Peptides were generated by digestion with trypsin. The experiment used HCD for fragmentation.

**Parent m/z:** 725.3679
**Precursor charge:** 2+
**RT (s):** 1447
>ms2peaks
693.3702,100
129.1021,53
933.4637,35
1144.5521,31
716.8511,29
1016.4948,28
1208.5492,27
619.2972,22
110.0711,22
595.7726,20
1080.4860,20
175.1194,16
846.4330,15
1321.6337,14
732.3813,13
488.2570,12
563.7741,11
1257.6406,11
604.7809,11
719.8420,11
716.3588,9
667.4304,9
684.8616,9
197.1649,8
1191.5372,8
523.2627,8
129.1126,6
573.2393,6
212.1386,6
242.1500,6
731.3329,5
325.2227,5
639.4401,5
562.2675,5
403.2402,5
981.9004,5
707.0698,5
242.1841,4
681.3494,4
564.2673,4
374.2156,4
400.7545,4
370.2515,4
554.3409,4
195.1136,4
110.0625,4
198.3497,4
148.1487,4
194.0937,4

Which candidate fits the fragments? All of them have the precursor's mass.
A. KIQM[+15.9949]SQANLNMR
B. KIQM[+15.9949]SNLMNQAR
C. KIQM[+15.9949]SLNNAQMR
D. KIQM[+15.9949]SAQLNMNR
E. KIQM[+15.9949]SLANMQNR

B = KIQM[+15.9949]SNLMNQAR.

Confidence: high, 99%
Peak identities: 129.11 imm R, 175.12 y1, 242.15 internal IQ, 242.18 b2, 370.25 b3, 374.22 y3, 488.26 y4, 595.77 y10-H2O^2, 604.78 y10^2, 619.30 y5, 693.37 p-CH4SO^2, 716.36 p-H2O^2, 716.85 p-NH3^2, 732.38 y6, 846.43 y7, 933.46 y8, 1016.49 y9-CH4SO, 1080.49 y9, 1144.55 y10-CH4SO, 1191.54 y10-NH3, 1208.55 y10, 1257.64 y11-CH4SO, 1321.63 y11